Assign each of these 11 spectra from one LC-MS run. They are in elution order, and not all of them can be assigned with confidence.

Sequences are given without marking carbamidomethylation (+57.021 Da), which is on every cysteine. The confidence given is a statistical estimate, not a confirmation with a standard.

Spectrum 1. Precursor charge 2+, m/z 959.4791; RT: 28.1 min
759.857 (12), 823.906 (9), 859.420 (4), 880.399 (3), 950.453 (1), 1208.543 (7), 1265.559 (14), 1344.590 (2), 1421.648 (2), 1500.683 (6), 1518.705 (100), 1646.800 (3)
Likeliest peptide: TVAKPK[Formyl]GPSGSPWYGSDR
Probability: 40%
Close rivals: something unlisted - 60%
Peak labels: 759.857 [y14^2], 823.906 [y15^2], 859.420 [y16^2], 880.399 [y7], 1208.543 [y11], 1265.559 [y12], 1421.648 [y13], 1500.683 [y14-18], 1518.705 [y14], 1646.800 [y15]

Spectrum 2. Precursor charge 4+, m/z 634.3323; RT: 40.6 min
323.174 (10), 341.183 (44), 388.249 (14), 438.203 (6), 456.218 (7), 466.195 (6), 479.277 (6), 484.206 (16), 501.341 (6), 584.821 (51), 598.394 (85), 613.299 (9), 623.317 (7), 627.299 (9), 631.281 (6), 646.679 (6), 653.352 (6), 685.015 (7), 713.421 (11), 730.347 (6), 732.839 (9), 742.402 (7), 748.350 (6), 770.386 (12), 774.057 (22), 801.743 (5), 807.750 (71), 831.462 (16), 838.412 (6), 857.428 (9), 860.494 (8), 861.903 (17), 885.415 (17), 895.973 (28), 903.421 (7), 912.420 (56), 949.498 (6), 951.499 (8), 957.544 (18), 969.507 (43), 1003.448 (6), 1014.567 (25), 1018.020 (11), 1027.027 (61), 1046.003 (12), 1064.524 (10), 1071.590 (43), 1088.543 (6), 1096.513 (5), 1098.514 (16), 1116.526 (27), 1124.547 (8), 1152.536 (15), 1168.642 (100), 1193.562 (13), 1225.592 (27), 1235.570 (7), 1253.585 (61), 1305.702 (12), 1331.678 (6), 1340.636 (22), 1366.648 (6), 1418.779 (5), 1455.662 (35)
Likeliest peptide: ITN[Ammonia-loss]GLDFEDKLHPGGPFDPLGLAK
Probability: 70%
Close rivals: something unlisted - 30%
Peak labels: 388.249 [y4], 456.218 [b12^3], 479.277 [y9^2], 501.341 [y5], 584.821 [y12^2], 598.394 [y6], 646.679 [y18^3], 653.352 [y13^2], 685.015 [y19^3], 713.421 [y7], 774.057 [y22^3], 807.750 [y23^3], 831.462 [y16^2], 860.494 [y8], 895.973 [y17^2], 957.544 [y9], 969.507 [y18^2], 1014.567 [y10], 1018.020 [y19-18^2], 1027.027 [y19^2], 1071.590 [y11], 1098.514 [b10-18], 1116.526 [b10], 1168.642 [y12], 1305.702 [y13], 1366.648 [b12], 1418.779 [y14]

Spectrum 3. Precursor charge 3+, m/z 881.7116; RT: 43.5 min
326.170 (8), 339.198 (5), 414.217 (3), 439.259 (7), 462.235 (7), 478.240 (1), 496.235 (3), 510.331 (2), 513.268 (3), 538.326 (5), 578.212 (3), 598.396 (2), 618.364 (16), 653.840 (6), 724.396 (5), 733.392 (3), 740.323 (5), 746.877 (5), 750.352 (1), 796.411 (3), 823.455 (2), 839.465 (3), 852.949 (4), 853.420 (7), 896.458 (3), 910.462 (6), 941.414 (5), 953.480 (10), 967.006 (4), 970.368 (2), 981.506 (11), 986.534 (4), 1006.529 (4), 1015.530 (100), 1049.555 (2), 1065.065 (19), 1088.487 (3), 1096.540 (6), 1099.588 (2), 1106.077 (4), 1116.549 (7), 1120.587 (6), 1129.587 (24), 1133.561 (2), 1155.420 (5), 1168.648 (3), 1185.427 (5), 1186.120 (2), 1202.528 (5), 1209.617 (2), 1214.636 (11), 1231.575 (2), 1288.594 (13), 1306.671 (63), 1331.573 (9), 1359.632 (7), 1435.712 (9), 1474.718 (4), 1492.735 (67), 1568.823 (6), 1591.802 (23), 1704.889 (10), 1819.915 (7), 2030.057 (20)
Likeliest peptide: SEIPEYLNGEVAGDYGYDPFGLGK, carrying an iron(III) ion in place of three protons (+52.911 Da) at an undetermined site
Probability: 40%
Close rivals: something unlisted - 60%
Peak labels: 618.364 [y6], 733.392 [y7], 896.458 [y8], 953.480 [y9], 1116.549 [y10], 1185.427 [b10], 1231.575 [y11], 1288.594 [y12], 1359.632 [y13]

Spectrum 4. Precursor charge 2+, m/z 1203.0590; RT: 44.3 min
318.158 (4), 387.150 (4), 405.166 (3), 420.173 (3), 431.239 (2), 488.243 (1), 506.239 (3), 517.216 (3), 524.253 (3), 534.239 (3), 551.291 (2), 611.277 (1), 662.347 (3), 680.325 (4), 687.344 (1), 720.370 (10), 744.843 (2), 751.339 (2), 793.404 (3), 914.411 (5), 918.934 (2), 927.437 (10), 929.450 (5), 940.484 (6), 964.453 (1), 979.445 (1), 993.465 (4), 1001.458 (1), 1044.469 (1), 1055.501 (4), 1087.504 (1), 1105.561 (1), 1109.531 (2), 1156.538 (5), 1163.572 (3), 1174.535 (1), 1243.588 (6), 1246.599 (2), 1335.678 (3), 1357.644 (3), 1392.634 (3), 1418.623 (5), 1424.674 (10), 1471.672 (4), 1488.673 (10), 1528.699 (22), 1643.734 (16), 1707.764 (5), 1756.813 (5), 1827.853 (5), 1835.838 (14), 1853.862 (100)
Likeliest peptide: GLM[Oxidation]SFPLDGNNSTDFIEDW[Trp->Kynurenin]VK
Probability: 85%
Close rivals: something unlisted - 15%
Peak labels: 534.239 [b5-18], 551.291 [y4], 611.277 [PLDGNN internal], 680.325 [y5], 793.404 [y6], 918.934 [y16-17^2], 927.437 [y16^2], 940.484 [y7], 1044.469 [y18^2], 1055.501 [y8], 1156.538 [y9], 1174.535 [y20^2], 1243.588 [y10], 1357.644 [y11], 1471.672 [y12], 1528.699 [y13], 1643.734 [y14], 1707.764 [b16-18], 1756.813 [y15], 1835.838 [y16-18], 1853.862 [y16]

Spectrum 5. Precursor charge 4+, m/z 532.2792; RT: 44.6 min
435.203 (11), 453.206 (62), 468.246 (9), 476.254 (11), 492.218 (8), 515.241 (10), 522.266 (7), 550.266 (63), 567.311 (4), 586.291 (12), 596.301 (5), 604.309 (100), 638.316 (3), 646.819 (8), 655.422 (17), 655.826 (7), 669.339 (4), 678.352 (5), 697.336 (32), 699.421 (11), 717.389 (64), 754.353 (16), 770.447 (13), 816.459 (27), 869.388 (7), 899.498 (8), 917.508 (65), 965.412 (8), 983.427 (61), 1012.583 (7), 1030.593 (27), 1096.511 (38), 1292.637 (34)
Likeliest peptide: HLSDPFGNN[Deamidated]LLTVIAGTAER
Probability: 50%
Close rivals: HLSDPFGN[Deamidated]NLLTVIAGTAER - 45%
Peak labels (first sequence): 435.203 [b4-18], 453.206 [b4], 476.254 [y4], 492.218 [b9^2], 522.266 [a5], 550.266 [b5], 586.291 [y6-18], 596.301 [b11-18^2], 604.309 [y6], 646.819 [b12-18^2], 655.826 [b12^2], 669.339 [a6], 697.336 [b6], 717.389 [y7], 754.353 [b7], 816.459 [y8], 899.498 [y9-18], 917.508 [y9], 965.412 [b9-18], 983.427 [b9], 1012.583 [y10-18], 1030.593 [y10], 1096.511 [b10], 1292.637 [b12-18]

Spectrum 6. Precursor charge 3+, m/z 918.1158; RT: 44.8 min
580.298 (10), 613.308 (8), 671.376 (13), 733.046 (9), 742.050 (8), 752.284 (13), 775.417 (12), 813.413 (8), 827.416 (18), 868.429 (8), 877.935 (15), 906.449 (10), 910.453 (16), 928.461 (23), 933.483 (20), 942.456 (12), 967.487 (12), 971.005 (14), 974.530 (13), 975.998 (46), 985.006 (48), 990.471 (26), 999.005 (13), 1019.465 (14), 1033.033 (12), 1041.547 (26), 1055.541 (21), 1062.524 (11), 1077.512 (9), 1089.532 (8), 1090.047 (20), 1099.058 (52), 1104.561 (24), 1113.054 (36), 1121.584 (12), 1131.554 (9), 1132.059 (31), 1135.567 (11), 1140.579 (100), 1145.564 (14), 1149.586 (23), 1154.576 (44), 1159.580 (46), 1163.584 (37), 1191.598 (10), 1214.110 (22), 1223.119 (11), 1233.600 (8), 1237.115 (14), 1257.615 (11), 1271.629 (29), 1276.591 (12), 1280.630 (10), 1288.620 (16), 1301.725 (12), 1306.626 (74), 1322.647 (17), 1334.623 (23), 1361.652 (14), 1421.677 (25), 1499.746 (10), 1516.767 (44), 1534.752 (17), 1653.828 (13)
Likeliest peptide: GPLNNWATHLSDPLHTTIIDTFS[Formyl]SS
Probability: 40%
Close rivals: GPLNNWATHLSDPLHTTIIDT[Formyl]FSSS - 30%; GPLNNWATHLSDPLHTTIIDTFSS[Formyl]S - 5%; GPLNNWATHLSDPLHTTIIDTFSSS[Formyl] - 5%; something unlisted - 20%
Peak labels (first sequence): 827.416 [b15^2], 877.935 [b16^2], 928.461 [b17^2], 975.998 [b18-18^2], 985.006 [b18^2], 1033.033 [b19-17^2], 1041.547 [b19^2], 1090.047 [b20-18^2], 1099.058 [b20^2], 1104.561 [b10], 1140.579 [b21-18^2], 1149.586 [b21^2], 1191.598 [b11], 1214.110 [b22-18^2], 1223.119 [b22^2], 1271.629 [b23-18^2], 1280.630 [b23^2], 1288.620 [b12-18], 1306.626 [b12], 1499.746 [b14-17], 1516.767 [b14], 1653.828 [b15]

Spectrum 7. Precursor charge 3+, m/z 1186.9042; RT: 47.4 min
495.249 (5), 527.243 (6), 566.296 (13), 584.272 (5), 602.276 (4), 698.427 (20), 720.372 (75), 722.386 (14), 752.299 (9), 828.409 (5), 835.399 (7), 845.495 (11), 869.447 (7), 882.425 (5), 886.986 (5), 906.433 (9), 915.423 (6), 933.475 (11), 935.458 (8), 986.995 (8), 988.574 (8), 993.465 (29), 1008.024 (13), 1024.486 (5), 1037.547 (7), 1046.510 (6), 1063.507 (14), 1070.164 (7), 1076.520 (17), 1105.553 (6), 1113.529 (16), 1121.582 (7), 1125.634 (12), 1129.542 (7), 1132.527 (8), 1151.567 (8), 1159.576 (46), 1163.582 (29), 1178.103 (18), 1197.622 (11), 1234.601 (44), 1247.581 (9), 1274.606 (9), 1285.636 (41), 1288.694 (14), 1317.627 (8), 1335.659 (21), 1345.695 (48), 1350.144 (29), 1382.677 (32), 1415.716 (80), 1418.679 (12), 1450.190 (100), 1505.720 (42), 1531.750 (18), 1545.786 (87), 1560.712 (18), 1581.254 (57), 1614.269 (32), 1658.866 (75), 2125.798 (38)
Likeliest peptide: AFNPTQAEETYSM[Oxidation]VTANRFWSQIFGVAFSNK with an M+1 precursor
Probability: 75%
Close rivals: AFNPTQAEETYSMVTANRFW[Oxidation]SQIFGVAFSNK with an M+1 precursor - 10%
Peak labels (first sequence): 495.249 [y4], 527.243 [PTQAE internal], 566.296 [y5], 722.386 [y7], 869.447 [y8], 986.995 [y17^2], 1197.622 [y11], 1285.636 [y22^2], 1350.144 [y23^2], 1418.679 [b24^2], 1450.190 [y25^2], 1505.720 [y26-17^2]

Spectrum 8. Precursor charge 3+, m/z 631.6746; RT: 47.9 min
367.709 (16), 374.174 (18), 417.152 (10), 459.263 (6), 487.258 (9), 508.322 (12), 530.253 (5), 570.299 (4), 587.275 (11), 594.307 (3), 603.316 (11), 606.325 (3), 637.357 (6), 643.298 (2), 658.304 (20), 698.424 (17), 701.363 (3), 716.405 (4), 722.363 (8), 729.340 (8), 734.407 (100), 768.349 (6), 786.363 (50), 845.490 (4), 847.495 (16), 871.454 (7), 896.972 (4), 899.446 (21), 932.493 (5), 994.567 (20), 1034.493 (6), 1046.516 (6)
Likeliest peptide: [Formyl]-WAMLGAAGIFIPEFLTK
Probability: 90%
Peak labels: 367.709 [y6^2], 374.174 [PEF internal], 487.258 [FIPE internal], 637.357 [y5], 658.304 [b6], 716.405 [y6-18], 729.340 [b7], 734.407 [y6], 768.349 [b8-18], 786.363 [b8], 847.495 [y7], 871.454 [a9], 899.446 [b9], 994.567 [y8], 1046.516 [b10]

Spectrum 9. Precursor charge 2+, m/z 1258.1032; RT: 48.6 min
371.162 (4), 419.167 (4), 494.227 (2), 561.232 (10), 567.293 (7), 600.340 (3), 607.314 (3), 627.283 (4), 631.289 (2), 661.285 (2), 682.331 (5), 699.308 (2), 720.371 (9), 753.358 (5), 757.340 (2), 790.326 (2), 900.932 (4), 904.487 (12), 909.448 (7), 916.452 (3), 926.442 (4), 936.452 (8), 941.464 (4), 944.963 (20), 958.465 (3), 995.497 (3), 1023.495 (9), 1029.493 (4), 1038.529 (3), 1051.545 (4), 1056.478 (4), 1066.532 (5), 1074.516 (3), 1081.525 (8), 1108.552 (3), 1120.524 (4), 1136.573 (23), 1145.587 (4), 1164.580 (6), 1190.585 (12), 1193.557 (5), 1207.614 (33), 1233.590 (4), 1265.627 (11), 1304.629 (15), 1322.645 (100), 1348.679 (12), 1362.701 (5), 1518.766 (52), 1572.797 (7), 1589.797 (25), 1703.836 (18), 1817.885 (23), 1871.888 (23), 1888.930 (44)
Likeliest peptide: GPIENLFDHLADPVANNAWSYAT
Probability: 90%
Peak labels: 494.227 [b5-17], 567.293 [PVANNA internal], 607.314 [b6-17], 627.283 [y5], 900.932 [b17-17^2], 909.448 [b17^2], 936.452 [b18-17^2], 944.963 [b18^2], 995.497 [a9], 1023.495 [b9], 1029.493 [b19-17^2], 1081.525 [b20^2], 1136.573 [b10], 1190.585 [b11-17], 1193.557 [y11], 1207.614 [b11], 1304.629 [b12-18], 1322.645 [b12], 1518.766 [b14], 1572.797 [b15-17], 1589.797 [b15], 1703.836 [b16], 1817.885 [b17], 1871.888 [b18-17], 1888.930 [b18]

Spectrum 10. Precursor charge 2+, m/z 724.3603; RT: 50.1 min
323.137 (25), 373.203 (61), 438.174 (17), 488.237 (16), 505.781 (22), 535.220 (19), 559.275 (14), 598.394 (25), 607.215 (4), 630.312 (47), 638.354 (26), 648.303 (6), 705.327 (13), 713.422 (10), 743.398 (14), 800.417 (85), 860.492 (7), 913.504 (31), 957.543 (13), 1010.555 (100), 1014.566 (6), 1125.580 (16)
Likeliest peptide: [Formyl]-FFDPLGLAADPEK
Probability: 90%
Peak labels: 323.137 [b2], 438.174 [b3], 488.237 [y4], 505.781 [y10^2], 535.220 [b4], 559.275 [y5], 630.312 [y6], 648.303 [b5], 705.327 [b6], 743.398 [y7], 800.417 [y8], 913.504 [y9], 1010.555 [y10], 1125.580 [y11]

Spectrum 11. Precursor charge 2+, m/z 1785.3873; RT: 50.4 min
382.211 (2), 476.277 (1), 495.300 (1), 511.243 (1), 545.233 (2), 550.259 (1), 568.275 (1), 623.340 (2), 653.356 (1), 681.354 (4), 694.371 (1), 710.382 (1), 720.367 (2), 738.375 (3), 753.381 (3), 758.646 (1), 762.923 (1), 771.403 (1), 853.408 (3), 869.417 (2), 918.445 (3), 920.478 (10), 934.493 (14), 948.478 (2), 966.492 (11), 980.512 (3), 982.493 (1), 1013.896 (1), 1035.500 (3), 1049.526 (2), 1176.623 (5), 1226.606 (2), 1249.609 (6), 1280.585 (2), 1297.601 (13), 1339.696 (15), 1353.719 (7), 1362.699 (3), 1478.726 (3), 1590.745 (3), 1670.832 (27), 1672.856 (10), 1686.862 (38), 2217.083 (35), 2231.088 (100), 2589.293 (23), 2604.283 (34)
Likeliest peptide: IGGGPLGEGLDPLYPGGAFDPLNLAEDPE[Methyl]AFSELK
Probability: 20%
Close rivals: IGGGPLGEGLDPLYPGGAFDPLNLAE[Methyl]DPEAFSELK - 15%; IGGGPLGEGLDPLYPGGAFDPLNLAED[Methyl]PEAFSELK - 5%; something unlisted - 60%
Peak labels (first sequence): 382.211 [b5], 476.277 [y4], 495.300 [b6], 545.233 [PGGAFD internal], 623.340 [y5], 681.354 [b8], 694.371 [y6], 710.382 [a9], 720.367 [b9-18], 738.375 [b9], 934.493 [y8], 948.478 [b11-18], 966.492 [b11], 1049.526 [y9], 1176.623 [b13], 1249.609 [y11], 1339.696 [b14], 1362.699 [y12], 1686.862 [y15], 2231.088 [y21], 2604.283 [y24]

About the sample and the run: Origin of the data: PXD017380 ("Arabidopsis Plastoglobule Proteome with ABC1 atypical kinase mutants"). This one is from Arabidopsis thaliana. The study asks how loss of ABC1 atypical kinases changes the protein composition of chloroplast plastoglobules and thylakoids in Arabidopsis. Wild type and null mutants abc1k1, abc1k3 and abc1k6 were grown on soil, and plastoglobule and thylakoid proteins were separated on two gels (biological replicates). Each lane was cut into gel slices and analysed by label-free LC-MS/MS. Sample details: strain: Col-0; time: 2.5 weeks growth; medium: soil, 16 hour photoperiod. Protein digestion was performed with trypsin. Data acquired on Q Exactive.